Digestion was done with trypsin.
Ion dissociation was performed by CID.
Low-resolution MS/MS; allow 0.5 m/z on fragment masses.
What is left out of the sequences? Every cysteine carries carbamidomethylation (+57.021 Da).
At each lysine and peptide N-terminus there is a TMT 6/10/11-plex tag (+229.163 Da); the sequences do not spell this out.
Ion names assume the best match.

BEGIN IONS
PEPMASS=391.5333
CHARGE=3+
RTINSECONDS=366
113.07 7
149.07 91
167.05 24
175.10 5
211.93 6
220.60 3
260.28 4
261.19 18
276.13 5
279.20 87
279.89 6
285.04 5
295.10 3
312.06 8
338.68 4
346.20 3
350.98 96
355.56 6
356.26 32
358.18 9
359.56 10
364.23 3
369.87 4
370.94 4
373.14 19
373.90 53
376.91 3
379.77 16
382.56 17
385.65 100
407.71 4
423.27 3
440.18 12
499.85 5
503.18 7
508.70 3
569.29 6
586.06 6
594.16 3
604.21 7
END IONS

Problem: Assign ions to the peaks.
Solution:
mz,ion
175.10,y1+
312.06,y2+
440.18,y3+
569.29,y4+
364.23,y6++
407.71,y7++
503.18,b3+
604.21,b4+
499.85,b7++
295.10,y2-NH3+
358.18,b5-H2O++
385.65,precursor-H2O+++

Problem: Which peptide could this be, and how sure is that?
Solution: {"ESGTEQHR": "almost certain"}

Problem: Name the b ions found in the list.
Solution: b3, b4 and b7.

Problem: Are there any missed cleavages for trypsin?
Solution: No missed sites.

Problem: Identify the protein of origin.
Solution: Citron Rho-interacting kinase (Cit, P49025), residues 1931 to 1938.